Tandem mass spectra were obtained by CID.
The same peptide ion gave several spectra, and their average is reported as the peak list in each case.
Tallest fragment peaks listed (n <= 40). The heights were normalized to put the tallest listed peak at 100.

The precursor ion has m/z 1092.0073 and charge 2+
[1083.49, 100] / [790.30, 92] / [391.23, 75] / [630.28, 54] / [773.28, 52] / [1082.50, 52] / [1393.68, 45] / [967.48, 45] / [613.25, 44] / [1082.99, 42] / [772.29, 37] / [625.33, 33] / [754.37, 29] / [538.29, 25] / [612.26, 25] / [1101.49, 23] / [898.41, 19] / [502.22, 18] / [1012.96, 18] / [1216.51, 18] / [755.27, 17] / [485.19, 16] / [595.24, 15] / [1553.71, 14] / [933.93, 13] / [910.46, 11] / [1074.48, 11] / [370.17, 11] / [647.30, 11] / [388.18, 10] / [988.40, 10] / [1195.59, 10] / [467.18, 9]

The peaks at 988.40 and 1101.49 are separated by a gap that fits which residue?
It works out to 113.09, which fits leucine or isoleucine (L/I) (residue mass 113.08).

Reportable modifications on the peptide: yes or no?
Yes, this peptide has carbamidomethylation on C8.

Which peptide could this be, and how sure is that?
GTGTANQC[Carbamidomethyl]PTIDGGVESFPFK
Certainty: 0.99
Alternative assignments: n/a

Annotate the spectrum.
391.23 is y3, 538.29 is y4, 625.33 is y5, 754.37 is y6, 910.46 is y8, 967.48 is y9, 1082.50 is y10, 1195.59 is y11, 1393.68 is y13, 1553.71 is y14, 898.41 is y16++, 933.93 is y17++, 1012.96 is y19++, 388.18 is b5, 502.22 is b6, 630.28 is b7, 790.30 is b8, 988.40 is b10, 1101.49 is b11, 1216.51 is b12, 370.17 is b5-H2O, 485.19 is b6-NH3, 612.26 is b7-H2O, 613.25 is b7-NH3, 772.29 is b8-H2O, 773.28 is b8-NH3, 1082.99 is prec-H2O++, 1083.49 is prec-H2O++ 13C

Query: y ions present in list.
y3, y4, y5, y6, y8, y9, y10, y11, y13, y14, y16, y17 and y19.

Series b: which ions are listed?
b5, b6, b7, b8, b10, b11 and b12.